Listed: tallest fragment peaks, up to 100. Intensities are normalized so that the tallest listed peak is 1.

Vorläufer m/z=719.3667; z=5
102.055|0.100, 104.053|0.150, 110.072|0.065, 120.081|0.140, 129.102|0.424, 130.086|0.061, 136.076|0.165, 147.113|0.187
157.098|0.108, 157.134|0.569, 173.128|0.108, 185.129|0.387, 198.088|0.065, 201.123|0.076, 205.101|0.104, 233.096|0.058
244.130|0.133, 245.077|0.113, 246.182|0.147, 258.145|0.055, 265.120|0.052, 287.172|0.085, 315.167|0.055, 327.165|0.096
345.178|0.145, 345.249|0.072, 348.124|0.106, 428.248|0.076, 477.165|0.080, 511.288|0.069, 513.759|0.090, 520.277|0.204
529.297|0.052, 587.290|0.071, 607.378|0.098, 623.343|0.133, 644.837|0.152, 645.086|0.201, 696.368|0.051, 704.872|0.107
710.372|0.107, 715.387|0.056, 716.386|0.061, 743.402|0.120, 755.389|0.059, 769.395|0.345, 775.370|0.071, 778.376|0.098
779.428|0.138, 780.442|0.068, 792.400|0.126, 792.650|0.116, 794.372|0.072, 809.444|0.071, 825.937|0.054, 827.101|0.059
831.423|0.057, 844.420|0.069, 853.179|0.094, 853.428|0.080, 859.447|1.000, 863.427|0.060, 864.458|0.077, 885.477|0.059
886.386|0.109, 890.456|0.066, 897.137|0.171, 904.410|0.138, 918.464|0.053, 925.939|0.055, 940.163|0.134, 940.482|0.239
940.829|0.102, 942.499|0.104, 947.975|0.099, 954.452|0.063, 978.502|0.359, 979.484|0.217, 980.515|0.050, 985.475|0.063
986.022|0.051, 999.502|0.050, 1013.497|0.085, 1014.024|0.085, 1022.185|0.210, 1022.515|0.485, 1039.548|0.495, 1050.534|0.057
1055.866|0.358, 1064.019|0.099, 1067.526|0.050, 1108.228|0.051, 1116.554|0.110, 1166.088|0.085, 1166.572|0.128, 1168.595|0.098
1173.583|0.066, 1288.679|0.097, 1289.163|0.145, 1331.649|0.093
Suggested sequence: LASGVTMDELPYWRKGSLEKYEPYGDYVVVK
Conf.: 99%
Molecular formula: C166H250N38O49S
Theoretical neutral mass: 3591.7960 Da
Bond coverage: 18 of 30
Protein's organism: Akkermansia muciniphila
Measured neutral mass: 3591.797 Da
Fragment annotation: immonium E at 102.055 | immonium M at 104.053 | y1-H2O at 129.102 | y1-NH3 at 130.086 | immonium Y at 136.076 | y1 at 147.113 | int(GV) at 157.098 | a2 at 157.134 | y3++ at 173.128 | b2 at 185.129 | int(VT) at 201.123 | int(TM-CO) at 205.101 | int(TM) at 233.096 | int(SGV) at 244.130 | int(DE) at 245.077 | y2 at 246.182 | int(EK) at 258.145 | int(ASGV) at 315.167 | int(SGVT) at 345.178 | y3 at 345.249 | int(TMD) at 348.124 | b5 at 428.248 | int(TMDE) at 477.165 | b6-H2O at 511.288 | y9++ at 520.277 | b6 at 529.297 | y5 at 607.378 | b8 at 775.370 | y7 at 779.428 | y20+++ at 827.101 | y21+++ at 859.447 | b9-H2O at 886.386 | y22+++ at 897.137 | b9 at 904.410 | y23+++ at 940.163 | y8 at 942.499 | y24+++ at 978.502 | y25+++ at 1022.185 | y9-NH3 at 1022.515 | y9 at 1039.548 | y26+++ at 1055.866 | b19++ at 1067.526 | b29+++ at 1116.554 | y10 at 1168.595 | y21++ at 1288.679 | y11 at 1331.649

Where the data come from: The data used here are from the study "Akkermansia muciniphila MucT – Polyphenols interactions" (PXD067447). The sample analysed here came from Akkermansia muciniphila ATCC BAA-835. Digested with trypsin. The peptide ions were fragmented by HCD; the mass spectrometer was Orbitrap Exploris 480.